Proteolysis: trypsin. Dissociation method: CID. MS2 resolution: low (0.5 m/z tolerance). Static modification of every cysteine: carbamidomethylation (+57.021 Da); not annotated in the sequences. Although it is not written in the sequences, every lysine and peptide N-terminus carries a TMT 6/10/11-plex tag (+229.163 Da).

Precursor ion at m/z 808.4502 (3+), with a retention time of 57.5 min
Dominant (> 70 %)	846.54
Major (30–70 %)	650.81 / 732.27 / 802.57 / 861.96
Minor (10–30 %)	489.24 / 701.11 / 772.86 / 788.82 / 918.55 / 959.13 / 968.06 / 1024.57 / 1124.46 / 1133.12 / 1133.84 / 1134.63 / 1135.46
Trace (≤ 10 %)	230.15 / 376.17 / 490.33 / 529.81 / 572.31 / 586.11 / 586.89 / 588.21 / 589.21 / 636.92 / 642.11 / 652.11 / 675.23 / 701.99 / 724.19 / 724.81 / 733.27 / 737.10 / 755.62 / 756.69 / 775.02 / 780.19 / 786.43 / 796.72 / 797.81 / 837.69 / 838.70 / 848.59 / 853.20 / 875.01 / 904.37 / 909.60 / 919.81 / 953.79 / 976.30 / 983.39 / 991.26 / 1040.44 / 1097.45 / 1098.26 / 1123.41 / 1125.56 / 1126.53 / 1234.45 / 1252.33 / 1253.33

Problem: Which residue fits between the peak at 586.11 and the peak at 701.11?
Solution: The gap equals 115.00 and corresponds to aspartate (D), which has a residue mass of 115.03.

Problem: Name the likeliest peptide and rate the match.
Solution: NNQDKLEFEDGSVLK (99%)

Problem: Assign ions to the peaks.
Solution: 376.17: y1+, 489.24: y2+, 588.21: y3+, 675.23: y4+, 732.27: y5+, 976.30: y7+, 1123.41: y8+, 861.96: y11++, 919.81: y12++, 983.39: y13++, 586.11: b3+, 701.11: b4+, 529.81: b5++, 650.81: b7++, 724.19: b8++, 788.82: b9++, 846.54: b10++, 875.01: b11++, 918.55: b12++, 968.06: b13++, 1024.57: b14++, 959.13: b13-H2O++ or b13-NH3++, 802.57: parent-H2O+++, 490.33: y2+ iso1, 589.21: y3+ iso1, 701.99: b4+ iso1, 733.27: y5+ iso1

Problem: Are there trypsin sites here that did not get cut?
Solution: 1, located after K5.